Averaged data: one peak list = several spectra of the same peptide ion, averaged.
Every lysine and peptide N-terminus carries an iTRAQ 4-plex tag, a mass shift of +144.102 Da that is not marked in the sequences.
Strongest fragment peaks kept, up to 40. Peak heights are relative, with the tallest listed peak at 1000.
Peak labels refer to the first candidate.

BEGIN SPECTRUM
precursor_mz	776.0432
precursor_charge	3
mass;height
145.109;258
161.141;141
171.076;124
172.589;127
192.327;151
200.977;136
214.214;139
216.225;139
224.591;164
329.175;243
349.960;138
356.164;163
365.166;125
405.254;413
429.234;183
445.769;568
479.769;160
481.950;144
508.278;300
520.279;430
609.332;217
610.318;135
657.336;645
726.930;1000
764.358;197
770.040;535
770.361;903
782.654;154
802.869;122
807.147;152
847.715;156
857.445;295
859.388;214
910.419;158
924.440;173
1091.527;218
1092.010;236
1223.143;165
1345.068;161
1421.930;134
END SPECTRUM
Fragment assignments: 405.254 = y2, 520.279 = y3, 657.336 = y4, 329.175 = y4 2+, 857.445 = y6, 429.234 = y6 2+, 479.769 = y7 2+, 859.388 = y14 2+, 508.278 = b3, 609.332 = b4, 924.440 = b7, 770.040 = p-H2O 3+, 770.361 = p-NH3 3+, 145.109 = whole tag
Putative peptide: YSLTSNNNDSQTSIHDNK
Certainty: 90%
PTMs: only the fixed ones; Calculated mass: 2325.1077 Da; Bonds covered: 8 of 17; Source protein: Probable ATP-dependent helicase PF08_0048 (PF08_0048, C0H4W3); Taxon: Plasmodium falciparum

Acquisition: The sample originates from Plasmodium falciparum. Precursor fragmentation: HCD.